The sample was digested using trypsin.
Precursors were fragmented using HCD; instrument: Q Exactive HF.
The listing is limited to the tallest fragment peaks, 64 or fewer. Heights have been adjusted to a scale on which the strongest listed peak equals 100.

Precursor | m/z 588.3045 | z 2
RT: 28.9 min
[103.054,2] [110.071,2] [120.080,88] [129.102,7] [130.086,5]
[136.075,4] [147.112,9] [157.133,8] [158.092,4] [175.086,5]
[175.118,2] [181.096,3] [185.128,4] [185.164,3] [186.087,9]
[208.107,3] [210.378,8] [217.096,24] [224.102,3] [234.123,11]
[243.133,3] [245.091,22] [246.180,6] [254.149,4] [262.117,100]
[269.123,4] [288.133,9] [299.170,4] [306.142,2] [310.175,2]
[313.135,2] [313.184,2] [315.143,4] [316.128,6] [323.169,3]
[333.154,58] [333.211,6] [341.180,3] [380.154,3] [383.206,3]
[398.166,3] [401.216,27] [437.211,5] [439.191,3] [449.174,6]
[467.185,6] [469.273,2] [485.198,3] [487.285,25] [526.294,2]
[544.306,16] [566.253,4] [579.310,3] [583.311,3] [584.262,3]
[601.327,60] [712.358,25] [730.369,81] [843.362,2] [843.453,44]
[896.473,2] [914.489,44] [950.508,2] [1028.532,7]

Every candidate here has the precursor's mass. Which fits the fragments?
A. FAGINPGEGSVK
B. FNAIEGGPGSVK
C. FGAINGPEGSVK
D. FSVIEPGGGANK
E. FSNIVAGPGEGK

FNAIEGGPGSVK, choice B. Looking at matched b and y ions, we get 4 for A, 12 for B, 4 for C, 3 for D and 3 for E.

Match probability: 0.99
Fragment assignments: 120.080 = Imm-F | 129.102 = y1-H2O+ | 130.086 = y1-NH3+ | 147.112 = y1+ | 157.133 = AI-CO internal | 158.092 = NA-CO internal | 185.128 = AI internal | 186.087 = NA internal | 234.123 = a2+ | 243.133 = IE internal | 245.091 = b2-NH3+ | 246.180 = y2+ | 262.117 = b2+ | 269.123 = GGPG internal | 299.170 = NAI internal | 315.143 = b3-H2O+ | 316.128 = b3-NH3+ | 333.154 = b3+ | 333.211 = y3+ | 341.180 = PGSV internal | 469.273 = y5-H2O+ | 487.285 = y5+ | 526.294 = y6-H2O+ | 544.306 = y6+ | 583.311 = y7-H2O+ | 601.327 = y7+ | 712.358 = y8-H2O+ | 730.369 = y8+ | 843.453 = y9+ | 896.473 = y10-H2O+ | 914.489 = y10+ | 1028.532 = y11+